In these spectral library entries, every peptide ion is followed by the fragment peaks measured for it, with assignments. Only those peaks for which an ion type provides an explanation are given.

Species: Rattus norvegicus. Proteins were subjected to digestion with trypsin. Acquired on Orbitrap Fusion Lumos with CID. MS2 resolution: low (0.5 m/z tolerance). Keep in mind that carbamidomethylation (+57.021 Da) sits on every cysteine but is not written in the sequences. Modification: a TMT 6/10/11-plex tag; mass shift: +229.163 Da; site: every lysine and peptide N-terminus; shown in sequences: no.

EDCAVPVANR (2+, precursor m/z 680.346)
ion at 272.13, 12 y2-NH3 / ion at 331.19, 8 a1 / ion at 359.15, 14 b1 / ion at 474.23, 78 b2 / ion at 539.28, 21 y5-NH3 /
ion at 556.31, 61 y5 / ion at 616.31, 83 b3-H2O / ion at 617.11, 14 b3-H2O isotope / ion at 671.26, 82 p-H2O++ / ion at 705.31, 36 b4 /
ion at 726.43, 19 y7 / ion at 776.38, 21 a5 / ion at 804.35, 100 b5 / ion at 805.27, 8 b5 isotope / ion at 886.47, 91 y8 /
ion at 1000.52, 16 b7 / ion at 1001.44, 20 y9 / ion at 1185.53, 12 b9
Match confidence: firm, 99%

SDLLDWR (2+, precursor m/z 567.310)
ion at 344.24, 3 y2-NH3 / ion at 361.17, 81 y2 / ion at 362.10, 2 y2 isotope / ion at 432.16, 5 b2 / ion at 558.41, 11 p-H2O++ /
ion at 589.32, 2 y4 / ion at 702.39, 4 y5 / ion at 773.38, 100 b5 / ion at 774.32, 5 b5 isotope
Match confidence: firm, 98%

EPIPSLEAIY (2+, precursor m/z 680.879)
ion at 569.27, 5 b3 / ion at 590.34, 100 y5-H2O or b9++ / ion at 671.88, 10 p-H2O++ / ion at 792.34, 3 y7 / ion at 1066.57, 10 b8 /
ion at 1067.57, 1 b8 isotope
Match confidence: firm, 99%

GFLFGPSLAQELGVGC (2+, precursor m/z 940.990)
ion at 392.10, 13 y4 / ion at 505.21, 14 y5 / ion at 547.37, 35 b3 / ion at 634.21, 15 y6 / ion at 694.37, 100 b4 /
ion at 751.44, 23 b5 / ion at 762.40, 16 y7 / ion at 833.35, 29 y8 / ion at 918.55, 16 b7-NH3 / ion at 928.39, 12 y9-H2O /
ion at 932.14, 55 p-H2O++ / ion at 1048.56, 52 b8 / ion at 1119.65, 40 b9 / ion at 1130.58, 17 y11 / ion at 1187.56, 61 y12 /
ion at 1247.75, 33 b10 / ion at 1334.63, 23 y13 / ion at 1376.76, 33 b11 / ion at 1489.87, 71 b12 / ion at 1546.84, 21 b13 /
ion at 1645.99, 24 b14
Match confidence: firm, 99%

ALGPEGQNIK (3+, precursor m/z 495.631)
ion at 302.34, 5 y3++ / ion at 349.32, 5 b5++ / ion at 376.24, 61 y1 / ion at 377.39, 18 y1 isotope / ion at 386.41, 11 y5-NH3++ or a2 /
ion at 394.91, 5 y5++ / ion at 414.34, 3 b2 / ion at 441.66, 10 b7++ / ion at 555.50, 100 b9++ / ion at 586.40, 4 y3-NH3 /
ion at 587.34, 1 y3-NH3 isotope / ion at 603.39, 9 y3 / ion at 604.33, 5 y3 isotope / ion at 697.36, 17 b5 / ion at 698.35, 7 b5 isotope /
ion at 754.46, 3 b6 / ion at 755.33, 1 b6 isotope / ion at 882.40, 3 b7 / ion at 883.46, 2 b7 isotope
Match confidence: firm, 99%

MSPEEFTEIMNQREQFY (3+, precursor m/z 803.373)
ion at 329.18, 7 y2 / ion at 581.93, 4 b8-H2O++ / ion at 590.91, 3 b8++ / ion at 647.48, 18 b9++ / ion at 712.84, 7 b10++ /
ion at 743.19, 100 b16+++ / ion at 775.42, 3 a5 / ion at 833.94, 6 b12++ / ion at 912.27, 19 b13++ / ion at 976.75, 18 b14++ /
ion at 984.54, 4 y7 / ion at 985.56, 3 y7 isotope / ion at 1040.78, 70 b15++ / ion at 1114.42, 12 b16++ / ion at 1180.58, 2 b8
Match confidence: firm, 99%